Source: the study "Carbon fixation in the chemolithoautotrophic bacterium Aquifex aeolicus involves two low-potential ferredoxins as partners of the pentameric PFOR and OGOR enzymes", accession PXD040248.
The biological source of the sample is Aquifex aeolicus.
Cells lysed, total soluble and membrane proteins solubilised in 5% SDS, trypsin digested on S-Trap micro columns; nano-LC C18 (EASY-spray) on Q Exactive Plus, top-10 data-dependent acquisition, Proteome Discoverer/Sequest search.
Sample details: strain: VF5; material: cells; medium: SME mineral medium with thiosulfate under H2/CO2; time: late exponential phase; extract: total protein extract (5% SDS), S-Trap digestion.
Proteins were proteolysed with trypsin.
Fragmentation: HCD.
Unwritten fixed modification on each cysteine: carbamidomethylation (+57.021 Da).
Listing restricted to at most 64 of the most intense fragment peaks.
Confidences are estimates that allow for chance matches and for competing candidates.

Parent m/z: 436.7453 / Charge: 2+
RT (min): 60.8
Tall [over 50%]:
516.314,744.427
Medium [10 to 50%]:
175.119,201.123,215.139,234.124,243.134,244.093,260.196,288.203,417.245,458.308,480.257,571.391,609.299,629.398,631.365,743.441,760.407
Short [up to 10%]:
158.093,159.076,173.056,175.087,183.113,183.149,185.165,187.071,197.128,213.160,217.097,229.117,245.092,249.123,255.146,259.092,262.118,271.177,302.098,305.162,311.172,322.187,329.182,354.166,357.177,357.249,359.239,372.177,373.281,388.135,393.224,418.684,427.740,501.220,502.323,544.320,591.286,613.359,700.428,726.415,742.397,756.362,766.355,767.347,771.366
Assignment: GADIVELR - high
Modifications: none
Formula: C37H65N11O13
Precursor error: -0.3 ppm
Matched intensity: 56%
Bonds covered: 6 of 7
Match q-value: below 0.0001
Protein match: 3-dehydroquinate dehydratase (aroD, O66440)
Location: 23-30
Protein's organism: Aquifex aeolicus
Observed mass: 871.476 Da
Interpreted peaks:
- y1-NH3, 158.09
- internal-AD-CO, 159.08
- y1, 175.12
- internal-IV-CO, 185.17
- internal-AD, 187.07
- internal-DI-CO, 201.12
- internal-IV, 213.16
- internal-EL-CO, 215.14
- internal-DI, 229.12
- internal-EL, 243.13
- b3, 244.09
- y2-NH3, 271.18
- y2, 288.20
- a4, 329.18
- b4, 357.18
- y3, 417.25
- parent-H2O^2, 427.74
- y4, 516.31
- y5, 629.40
- y6-H2O, 726.42
- y6, 744.43